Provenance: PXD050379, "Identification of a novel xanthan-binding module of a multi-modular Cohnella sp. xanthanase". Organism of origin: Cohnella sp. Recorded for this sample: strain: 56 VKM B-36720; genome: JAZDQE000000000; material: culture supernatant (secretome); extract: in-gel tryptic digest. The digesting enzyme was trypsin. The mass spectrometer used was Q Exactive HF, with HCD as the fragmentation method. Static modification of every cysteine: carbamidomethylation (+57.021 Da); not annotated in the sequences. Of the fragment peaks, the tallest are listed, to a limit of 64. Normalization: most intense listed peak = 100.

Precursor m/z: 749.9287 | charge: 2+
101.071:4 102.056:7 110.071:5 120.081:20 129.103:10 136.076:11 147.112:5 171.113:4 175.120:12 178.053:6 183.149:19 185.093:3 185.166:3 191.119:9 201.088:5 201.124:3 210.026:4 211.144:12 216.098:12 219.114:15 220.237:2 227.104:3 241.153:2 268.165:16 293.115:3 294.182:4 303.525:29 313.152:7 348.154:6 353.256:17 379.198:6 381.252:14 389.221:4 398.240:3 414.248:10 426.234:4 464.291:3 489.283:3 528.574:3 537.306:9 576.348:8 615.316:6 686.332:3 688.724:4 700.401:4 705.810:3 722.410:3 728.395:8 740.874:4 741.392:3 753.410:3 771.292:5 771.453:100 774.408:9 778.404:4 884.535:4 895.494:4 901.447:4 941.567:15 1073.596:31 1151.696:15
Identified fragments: 102.056 immonium E | 120.081 immonium F | 171.113 LG internal | 175.120 y1 | 183.149 PL-CO internal | 191.119 a2 | 201.088 AE internal | 211.144 PL internal | 219.114 b2 | 227.104 EP internal | 268.165 PLG internal | 348.154 b3 | 381.252 PLGI internal | 414.248 y4 | 576.348 y11(2+) | 615.316 b6 | 700.401 a7 | 728.395 b7 | 771.453 y7 | 884.535 y8 | 941.567 y9 | 1151.696 y11
Candidate peptides:
  FAEPLGIPFIPAAR (confidence 99%)
Molecular formula: C73H111N17O17
Theoretical neutral mass: 1497.8344 Da
Mass error: +5.6 ppm
Intensity explained: 56%
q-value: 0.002
Source protein: YqeG family HAD IIIA-type phosphatase (KB449_17195, A0ABT6TIQ4)
Location: 78-91
Observed mass: 1497.843 Da
Order taken from the database: F1-A2, P4-L5, P8-I10, P11-A13